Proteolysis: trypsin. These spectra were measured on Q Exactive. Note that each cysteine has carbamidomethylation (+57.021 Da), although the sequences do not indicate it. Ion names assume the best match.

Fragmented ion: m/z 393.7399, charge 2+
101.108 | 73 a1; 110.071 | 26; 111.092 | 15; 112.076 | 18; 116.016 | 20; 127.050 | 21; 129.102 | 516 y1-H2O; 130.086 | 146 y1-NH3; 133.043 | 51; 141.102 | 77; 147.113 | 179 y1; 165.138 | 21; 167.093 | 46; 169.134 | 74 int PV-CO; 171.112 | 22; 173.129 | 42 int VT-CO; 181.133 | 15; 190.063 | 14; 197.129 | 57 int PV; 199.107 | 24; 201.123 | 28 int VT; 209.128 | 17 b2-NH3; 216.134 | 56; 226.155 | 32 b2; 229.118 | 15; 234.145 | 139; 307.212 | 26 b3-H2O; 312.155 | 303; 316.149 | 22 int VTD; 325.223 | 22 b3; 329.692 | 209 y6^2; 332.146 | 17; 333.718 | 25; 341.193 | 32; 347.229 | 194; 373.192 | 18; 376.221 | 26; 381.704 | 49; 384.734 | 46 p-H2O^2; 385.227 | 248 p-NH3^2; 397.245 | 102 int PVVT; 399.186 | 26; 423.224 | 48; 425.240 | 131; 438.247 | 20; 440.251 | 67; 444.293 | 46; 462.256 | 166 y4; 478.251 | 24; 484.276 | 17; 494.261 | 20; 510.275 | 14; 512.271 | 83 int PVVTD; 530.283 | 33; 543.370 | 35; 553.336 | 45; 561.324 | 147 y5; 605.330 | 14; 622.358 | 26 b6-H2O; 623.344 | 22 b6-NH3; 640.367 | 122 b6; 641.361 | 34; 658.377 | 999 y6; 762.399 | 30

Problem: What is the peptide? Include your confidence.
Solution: KPVVTDK
Estimated probability: 90%

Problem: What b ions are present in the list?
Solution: b2, b3 and b6.

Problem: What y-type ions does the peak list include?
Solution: y1, y4, y5 and y6.

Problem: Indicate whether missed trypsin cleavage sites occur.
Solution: Missed sites: 0.

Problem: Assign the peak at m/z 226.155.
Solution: The peak at m/z 226.155 is b2: the first 2 residues (KP), charge 1+.